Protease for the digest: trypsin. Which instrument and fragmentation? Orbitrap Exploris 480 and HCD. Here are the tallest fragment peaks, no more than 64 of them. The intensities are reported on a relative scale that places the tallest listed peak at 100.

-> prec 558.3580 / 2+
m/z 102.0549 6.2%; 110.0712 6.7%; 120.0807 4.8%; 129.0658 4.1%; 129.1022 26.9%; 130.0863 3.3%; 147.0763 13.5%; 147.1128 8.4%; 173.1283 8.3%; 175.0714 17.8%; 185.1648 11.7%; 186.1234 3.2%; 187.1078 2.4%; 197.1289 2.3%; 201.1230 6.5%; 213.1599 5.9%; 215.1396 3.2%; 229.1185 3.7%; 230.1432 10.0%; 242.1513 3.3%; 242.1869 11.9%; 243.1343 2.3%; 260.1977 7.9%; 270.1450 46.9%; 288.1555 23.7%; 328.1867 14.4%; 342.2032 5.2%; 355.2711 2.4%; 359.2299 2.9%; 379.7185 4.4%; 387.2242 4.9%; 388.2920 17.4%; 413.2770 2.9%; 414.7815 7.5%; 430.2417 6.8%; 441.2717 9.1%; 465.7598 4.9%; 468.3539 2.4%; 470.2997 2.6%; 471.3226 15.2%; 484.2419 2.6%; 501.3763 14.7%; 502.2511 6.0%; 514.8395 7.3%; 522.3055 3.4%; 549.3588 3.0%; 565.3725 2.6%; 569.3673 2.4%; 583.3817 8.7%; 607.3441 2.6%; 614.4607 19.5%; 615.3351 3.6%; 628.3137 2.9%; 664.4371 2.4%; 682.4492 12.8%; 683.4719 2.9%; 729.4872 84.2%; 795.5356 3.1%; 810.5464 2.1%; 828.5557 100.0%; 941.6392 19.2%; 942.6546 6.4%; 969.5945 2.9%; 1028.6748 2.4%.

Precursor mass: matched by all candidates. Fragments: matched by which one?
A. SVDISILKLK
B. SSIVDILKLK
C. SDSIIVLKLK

The peptide is SSIVDILKLK (B). How many b and y ions does each candidate match? 11 for A, 18 for B and 8 for C.

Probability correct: 99%
Interpreted peaks: 828.5557 [y7+]; 729.4872 [y6+]; 270.1450 [b3-H2O+]; 129.1022 [y1-H2O+]; 288.1555 [b3+]; 614.4607 [y5+]; 941.6392 [y8+]; 175.0714 [b2+]; 388.2920 [y3+]; 471.3226 [y8++]; 501.3763 [y4+]; 328.1867 [internal IVD]; 147.0763 [a2+]; 242.1869 [y2-H2O+]; 185.1648 [internal IV-CO]; 441.2717 [internal IVDI]; 147.1128 [y1+]; 173.1283 [internal SI-CO]; 260.1977 [y2+]; 414.7815 [y7++]; 514.8395 [y9++]; 201.1230 [internal SI]; 502.2511 [b5+]; 213.1599 [internal IV]; 342.2032 [internal DIL]; 387.2242 [b4+]; 229.1185 [internal DI]; 615.3351 [b6+]; 130.0863 [y1-NH3+]; 969.5945 [b9+]; 359.2299 [a4+]; 484.2419 [b5-H2O+]; 470.2997 [internal DILK]; 468.3539 [internal ILKL]; 355.2711 [internal ILK]; 1028.6748 [y9+]; 810.5464 [y7-H2O+]